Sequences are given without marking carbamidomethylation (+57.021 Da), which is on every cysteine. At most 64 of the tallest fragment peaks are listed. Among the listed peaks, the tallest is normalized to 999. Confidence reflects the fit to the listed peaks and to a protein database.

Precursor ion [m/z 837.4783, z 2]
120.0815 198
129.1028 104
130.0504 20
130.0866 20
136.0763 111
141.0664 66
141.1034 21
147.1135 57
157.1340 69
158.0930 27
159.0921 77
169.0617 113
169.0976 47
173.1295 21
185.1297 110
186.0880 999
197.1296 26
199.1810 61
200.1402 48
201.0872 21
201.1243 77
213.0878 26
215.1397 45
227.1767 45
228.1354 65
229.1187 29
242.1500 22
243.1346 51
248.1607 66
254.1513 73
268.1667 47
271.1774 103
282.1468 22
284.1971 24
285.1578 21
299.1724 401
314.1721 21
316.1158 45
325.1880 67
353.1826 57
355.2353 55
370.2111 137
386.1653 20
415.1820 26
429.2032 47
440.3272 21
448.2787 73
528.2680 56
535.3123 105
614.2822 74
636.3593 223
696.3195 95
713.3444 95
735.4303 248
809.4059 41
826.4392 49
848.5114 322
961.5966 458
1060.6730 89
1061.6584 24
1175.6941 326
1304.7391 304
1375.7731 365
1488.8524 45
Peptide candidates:
* ANIAEDVIIVTSSLTK, 99%
Mods: none
Chemical formula: C73H128N18O26
Calculated monoisotopic mass: 1672.9247 Da
Mass error: +10.3 ppm
Matched intensity: 84%
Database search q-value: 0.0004
From protein: Coatomer subunit gamma (NEMVEDRAFT_v1g186367, A7S6Q5)
Position in protein: 96-111
Protein's organism: Nematostella vectensis
Observed mass: 1672.942 Da
What each peak is: 147.1135 -> y1 | 248.1607 -> y2 | 448.2787 -> y4 | 535.3123 -> y5 | 636.3593 -> y6 | 735.4303 -> y7 | 848.5114 -> y8 | 961.5966 -> y9 | 1060.6730 -> y10 | 1175.6941 -> y11 | 1304.7391 -> y12 | 1375.7731 -> y13 | 1488.8524 -> y14 | 186.0880 -> b2 | 299.1724 -> b3 | 370.2111 -> b4 | 614.2822 -> b6 | 713.3444 -> b7 | 826.4392 -> b8 | 129.1028 -> y1-H2O | 130.0866 -> y1-NH3 | 169.0617 -> b2-NH3 | 282.1468 -> b3-NH3 | 353.1826 -> b4-NH3 | 696.3195 -> b7-NH3 | 809.4059 -> b8-NH3 | 158.0930 -> a2 | 271.1774 -> a3 | 157.1340 -> internal IA-CO | 173.1295 -> internal VT-CO | 185.1297 -> internal IA | 197.1296 -> internal LT-H2O | 199.1810 -> internal II-CO | 200.1402 -> internal NI-CO | 201.0872 -> internal AE | 201.1243 -> internal VT | 215.1397 -> internal LT | 227.1767 -> internal II | 228.1354 -> internal NI | 314.1721 -> internal IAE | 316.1158 -> internal AED | 415.1820 -> internal AEDV | 429.2032 -> internal IAED

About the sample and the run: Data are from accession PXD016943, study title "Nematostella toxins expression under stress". The sample is from Nematostella vectensis. Conditions of this sample: material: whole polyps (3 females pooled); strain: North Carolina population; treatment: control (20 °C, normal conditions). Digested with trypsin. The spectra come from Q Exactive, and fragmentation was by HCD.